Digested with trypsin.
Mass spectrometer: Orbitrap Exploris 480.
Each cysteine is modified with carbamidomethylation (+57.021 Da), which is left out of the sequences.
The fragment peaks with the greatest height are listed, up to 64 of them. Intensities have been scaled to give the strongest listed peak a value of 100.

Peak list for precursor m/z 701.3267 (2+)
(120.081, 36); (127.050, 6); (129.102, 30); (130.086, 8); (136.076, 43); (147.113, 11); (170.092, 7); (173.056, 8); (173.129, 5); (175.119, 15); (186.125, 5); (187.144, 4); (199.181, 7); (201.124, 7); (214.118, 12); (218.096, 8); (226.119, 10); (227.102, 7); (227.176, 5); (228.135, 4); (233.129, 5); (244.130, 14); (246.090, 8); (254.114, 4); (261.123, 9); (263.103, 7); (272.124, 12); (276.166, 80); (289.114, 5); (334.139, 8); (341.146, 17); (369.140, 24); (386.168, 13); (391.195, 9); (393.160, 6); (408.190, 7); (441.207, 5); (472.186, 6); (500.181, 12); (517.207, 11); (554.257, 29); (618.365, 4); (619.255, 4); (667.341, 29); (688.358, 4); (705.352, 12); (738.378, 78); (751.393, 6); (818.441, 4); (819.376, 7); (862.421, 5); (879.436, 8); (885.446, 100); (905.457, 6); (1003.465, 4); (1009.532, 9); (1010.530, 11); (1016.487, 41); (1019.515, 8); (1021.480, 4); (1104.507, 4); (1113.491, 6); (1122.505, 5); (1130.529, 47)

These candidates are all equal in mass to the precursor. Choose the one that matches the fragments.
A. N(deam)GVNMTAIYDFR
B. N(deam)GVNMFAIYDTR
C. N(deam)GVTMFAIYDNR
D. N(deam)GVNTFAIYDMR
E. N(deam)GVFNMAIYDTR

Pick B, N(deam)GVNMFAIYDTR. Matched b and y ions: 8 for A, 13 for B, 5 for C, 6 for D and 9 for E.

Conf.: 0.95
Explained peaks: 885.446 = y7, 276.166 = y2, 738.378 = y6, 1130.529 = y9, 136.076 = imm(Y), 1016.487 = y8, 120.081 = imm(F), 554.257 = y4, 667.341 = y5, 369.140 = b4-NH3, 175.119 = y1, 244.130 = a3, 386.168 = b4, 500.181 = b5-NH3, 272.124 = b3, 214.118 = VN internal, 517.207 = b5, 391.195 = y3, 246.090 = NM internal, 218.096 = NM-CO internal, 173.056 = b2, 393.160 = NMF internal, 186.125 = VN-CO internal, 254.114 = b3-H2O